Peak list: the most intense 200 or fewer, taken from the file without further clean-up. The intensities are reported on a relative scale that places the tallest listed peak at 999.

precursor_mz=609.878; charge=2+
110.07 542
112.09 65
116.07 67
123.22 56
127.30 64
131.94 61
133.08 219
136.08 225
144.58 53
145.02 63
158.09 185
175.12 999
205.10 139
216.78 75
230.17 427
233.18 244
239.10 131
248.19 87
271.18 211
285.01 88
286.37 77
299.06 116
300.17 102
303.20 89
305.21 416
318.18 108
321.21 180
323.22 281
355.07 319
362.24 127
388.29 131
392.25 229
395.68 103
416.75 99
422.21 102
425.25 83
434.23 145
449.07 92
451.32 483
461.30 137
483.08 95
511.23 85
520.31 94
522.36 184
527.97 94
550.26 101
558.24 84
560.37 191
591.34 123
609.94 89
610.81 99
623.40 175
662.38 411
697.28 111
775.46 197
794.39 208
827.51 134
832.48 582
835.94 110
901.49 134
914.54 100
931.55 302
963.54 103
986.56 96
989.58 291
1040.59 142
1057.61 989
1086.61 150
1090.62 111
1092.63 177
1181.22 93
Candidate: (+304.21)-SQAALGVLR (confidence 99%)
Modified residues: a TMTpro tag on the N-terminus
Chemical formula: C47[13C]7H96N14[15N]2O15
Explained intensity: 30%
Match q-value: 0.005
Measured neutral mass: 1217.741 Da
Ions assigned: 175.12 y1 | 827.51 y8 | 392.25 b1 | 520.31 b2 | 591.34 b3 | 662.38 b4 | 775.46 b5 | 832.48 b6 | 931.55 b7 | 158.09 y1-NH3 | 271.18 y2-NH3 | 112.09 immonium R-NH3 | 305.21 intact tag

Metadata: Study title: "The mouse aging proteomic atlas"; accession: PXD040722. Source organism: Mus musculus. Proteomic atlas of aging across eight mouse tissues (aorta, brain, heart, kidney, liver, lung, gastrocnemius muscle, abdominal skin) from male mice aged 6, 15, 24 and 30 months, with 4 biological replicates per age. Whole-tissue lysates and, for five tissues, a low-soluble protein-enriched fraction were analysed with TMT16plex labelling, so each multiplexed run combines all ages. Sample conditions: strain: C57BL/6J; genotype: wild type; mixed in run: ages 6, 15, 24 and 30 months. Digestion enzyme: trypsin. The instrument in this experiment was Orbitrap Fusion Lumos.